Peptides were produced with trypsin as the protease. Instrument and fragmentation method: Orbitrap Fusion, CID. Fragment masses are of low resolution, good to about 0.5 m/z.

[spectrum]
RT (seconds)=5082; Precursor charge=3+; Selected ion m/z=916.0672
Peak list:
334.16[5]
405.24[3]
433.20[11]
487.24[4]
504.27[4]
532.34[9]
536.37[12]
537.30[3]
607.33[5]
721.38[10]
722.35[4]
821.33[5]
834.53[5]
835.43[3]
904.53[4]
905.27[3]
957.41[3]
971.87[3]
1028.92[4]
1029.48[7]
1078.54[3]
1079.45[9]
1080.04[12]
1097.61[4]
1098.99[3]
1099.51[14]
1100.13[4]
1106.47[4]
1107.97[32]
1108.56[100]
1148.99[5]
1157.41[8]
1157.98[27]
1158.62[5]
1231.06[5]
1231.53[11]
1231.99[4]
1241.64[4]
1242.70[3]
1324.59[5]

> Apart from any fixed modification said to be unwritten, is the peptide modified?
No reportable modification.

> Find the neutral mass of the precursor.
2745.180 Da, where the mass equals 3 times (m/z − 1.00728).

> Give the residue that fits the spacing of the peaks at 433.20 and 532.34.
Observed 99.14, residue mass 99.07, matched to valine (V).

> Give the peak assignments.
y19^2 1107.97, y20^2 1157.98, y4 536.37, b4 433.20, y21^2 1231.53, y6 721.38, b5 532.34, y18^2 1079.45, y5 607.33, y7 834.53, y17^2 1028.92, y10 1241.64, y6+i 722.35, b20^2 1106.47, y19-18^2 1098.99, y7+i 835.43, y10+i 1242.70, y9 1078.54, a4 405.24, y4+i 537.30

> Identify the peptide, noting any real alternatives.
VGEFVGTDDNGNHYYEDLNAPYTR
Match probability: 0.99

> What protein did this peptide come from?
NADH dehydrogenase [ubiquinone] 1 alpha subcomplex subunit 12 (AB1Y20_023374, A0AB34JD22), residues 84 to 107.

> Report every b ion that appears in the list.
b4, b5 and b20.